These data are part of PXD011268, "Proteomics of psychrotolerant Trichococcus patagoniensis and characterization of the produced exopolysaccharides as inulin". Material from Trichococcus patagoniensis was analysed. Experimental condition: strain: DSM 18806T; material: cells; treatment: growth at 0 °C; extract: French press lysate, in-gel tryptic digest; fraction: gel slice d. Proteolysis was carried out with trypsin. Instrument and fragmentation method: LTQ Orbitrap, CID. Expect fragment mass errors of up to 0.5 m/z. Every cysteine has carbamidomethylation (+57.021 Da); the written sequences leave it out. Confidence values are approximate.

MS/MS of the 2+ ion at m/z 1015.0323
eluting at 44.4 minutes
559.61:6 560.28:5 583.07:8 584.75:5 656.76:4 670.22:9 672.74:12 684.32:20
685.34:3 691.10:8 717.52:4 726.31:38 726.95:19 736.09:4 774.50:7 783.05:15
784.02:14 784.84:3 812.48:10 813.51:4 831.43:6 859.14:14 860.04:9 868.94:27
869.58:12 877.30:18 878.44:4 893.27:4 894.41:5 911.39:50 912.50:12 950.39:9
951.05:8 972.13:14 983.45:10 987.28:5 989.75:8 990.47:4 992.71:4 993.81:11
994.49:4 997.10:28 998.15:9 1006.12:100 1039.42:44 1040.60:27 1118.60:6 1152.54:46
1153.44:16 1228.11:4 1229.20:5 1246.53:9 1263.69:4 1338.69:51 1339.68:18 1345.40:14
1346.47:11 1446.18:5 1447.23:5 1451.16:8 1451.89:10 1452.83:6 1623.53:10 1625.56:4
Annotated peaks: prec-H2O²⁺ at 1006.12; y11 at 1338.69; y8 at 911.39; y10 at 1152.54; y9 at 1039.42; y12²⁺ at 726.31; y15²⁺ at 868.94; y9 isotope at 1040.60; y6 at 684.32; y11 isotope at 1339.68; b7 at 877.30; y10 isotope at 1153.44; y7 at 783.05; b7-H2O at 859.14; b11 at 1345.40; y8 isotope at 912.50; b11 isotope at 1346.47; y14 at 1623.53; y12 at 1451.89; y14²⁺ at 812.48; b7-H2O isotope at 860.04; y16²⁺ at 950.39; y11²⁺ at 670.22; b10 at 1246.53; y5 at 583.07; b6 at 691.10; b9 at 1118.60; y12 isotope at 1452.83; y8-NH3 at 894.41; b5-H2O at 560.28; b7 isotope at 878.44; b8 at 990.47; y8-H2O at 893.27; y6 isotope at 685.34
Match: EYIGDLWIKQVTTSYGR (0.99)
PTMs: none
Monoisotopic mass: 2028.0316 Da
Explained intensity: 73%
Bond coverage: 11 of 16
Residues the ladder does not order: G4-D5, T13-R17